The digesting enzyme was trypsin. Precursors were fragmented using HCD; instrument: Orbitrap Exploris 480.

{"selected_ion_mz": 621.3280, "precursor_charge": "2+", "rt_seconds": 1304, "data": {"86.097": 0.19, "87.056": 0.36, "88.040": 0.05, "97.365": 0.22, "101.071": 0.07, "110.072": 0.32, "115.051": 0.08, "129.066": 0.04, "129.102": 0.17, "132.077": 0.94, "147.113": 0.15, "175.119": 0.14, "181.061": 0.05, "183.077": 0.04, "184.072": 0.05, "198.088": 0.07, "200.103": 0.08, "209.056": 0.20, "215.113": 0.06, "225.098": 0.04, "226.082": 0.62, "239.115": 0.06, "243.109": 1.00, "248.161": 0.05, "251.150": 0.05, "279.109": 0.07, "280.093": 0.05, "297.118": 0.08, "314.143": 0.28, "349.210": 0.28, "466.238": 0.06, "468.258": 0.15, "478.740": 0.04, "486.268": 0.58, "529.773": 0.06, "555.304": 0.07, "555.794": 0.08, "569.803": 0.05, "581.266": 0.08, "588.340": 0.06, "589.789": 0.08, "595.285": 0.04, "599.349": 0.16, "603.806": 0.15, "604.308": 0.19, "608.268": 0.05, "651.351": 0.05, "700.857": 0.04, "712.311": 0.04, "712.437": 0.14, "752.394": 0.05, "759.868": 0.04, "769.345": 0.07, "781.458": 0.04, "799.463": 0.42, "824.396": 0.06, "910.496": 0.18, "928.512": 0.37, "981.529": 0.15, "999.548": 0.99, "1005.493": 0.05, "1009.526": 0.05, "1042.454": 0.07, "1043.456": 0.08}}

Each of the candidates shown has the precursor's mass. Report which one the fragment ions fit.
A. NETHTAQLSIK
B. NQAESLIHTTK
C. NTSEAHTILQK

B

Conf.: very strong, 99%
Explained peaks: 86.097 imm(L/I); 87.056 a1; 101.071 imm(Q); 110.072 imm(H); 129.102 y1-H2O; 147.113 y1; 200.103 internal QA; 215.113 a2; 225.098 b2-H2O; 226.082 b2-NH3; 239.115 internal HT; 243.109 b2; 248.161 y2; 251.150 internal IH; 297.118 b3-NH3; 314.143 b3; 349.210 y3; 468.258 y4-H2O; 486.268 y4; 555.304 y10-H2O^2; 555.794 y10-NH3^2; 599.349 y5; 712.437 y6; 781.458 y7-H2O; 799.463 y7; 910.496 y8-H2O; 928.512 y8; 981.529 y9-H2O; 999.548 y9